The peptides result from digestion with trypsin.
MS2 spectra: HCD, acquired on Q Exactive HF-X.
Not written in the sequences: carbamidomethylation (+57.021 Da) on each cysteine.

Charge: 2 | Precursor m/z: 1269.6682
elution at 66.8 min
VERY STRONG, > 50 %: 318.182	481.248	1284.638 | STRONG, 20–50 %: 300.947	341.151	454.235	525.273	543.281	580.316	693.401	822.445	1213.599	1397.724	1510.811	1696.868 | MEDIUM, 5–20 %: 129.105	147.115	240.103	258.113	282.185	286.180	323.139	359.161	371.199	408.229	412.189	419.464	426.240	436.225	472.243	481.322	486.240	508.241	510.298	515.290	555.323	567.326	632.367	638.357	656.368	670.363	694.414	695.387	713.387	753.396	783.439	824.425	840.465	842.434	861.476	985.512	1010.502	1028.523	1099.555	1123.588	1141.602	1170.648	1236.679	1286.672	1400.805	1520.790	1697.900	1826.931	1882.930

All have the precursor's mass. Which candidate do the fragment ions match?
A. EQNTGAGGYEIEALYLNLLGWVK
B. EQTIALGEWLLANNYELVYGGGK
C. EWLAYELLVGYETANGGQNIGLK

Answer: B
Counting the matched b and y ions gives 2 for A, 23 for B and 2 for C.

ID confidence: 99%
Assigned peaks: 147.115 y(1) +K, 318.182 y(4) +GGG, 481.248 y(5) +Y, 580.316 y(6) +V, 693.401 y(7) +L, 822.445 y(8) +E, 985.512 y(9) +Y, 1099.555 y(10) +N, 1213.599 y(11) +N, 1284.638 y(12) +A, 1397.724 y(13) +L, 1510.811 y(14) +L, 1696.868 y(15) +W, 1882.930 y(17) +GE, 258.113 b(2) +EQ, 359.161 b(3) +T, 472.243 b(4) +I, 543.281 b(5) +A, 656.368 b(6) +L, 713.387 b(7) +G, 842.434 b(8) +E, 1028.523 b(9) +W, 1141.602 b(10) +L, 129.105 y(1)-H2O, 240.103 b(2)-H2O, 341.151 b(3)-H2O, 454.235 b(4)-H2O, 525.273 b(5)-H2O, 638.357 b(6)-H2O, 695.387 b(7)-H2O, 824.425 b(8)-H2O, 1010.502 b(9)-H2O, 1123.588 b(10)-H2O, 1236.679 b(11)-H2O, 515.290 a(5), 286.180 int TIA, 371.199 int ALGE, 486.240 int LGEW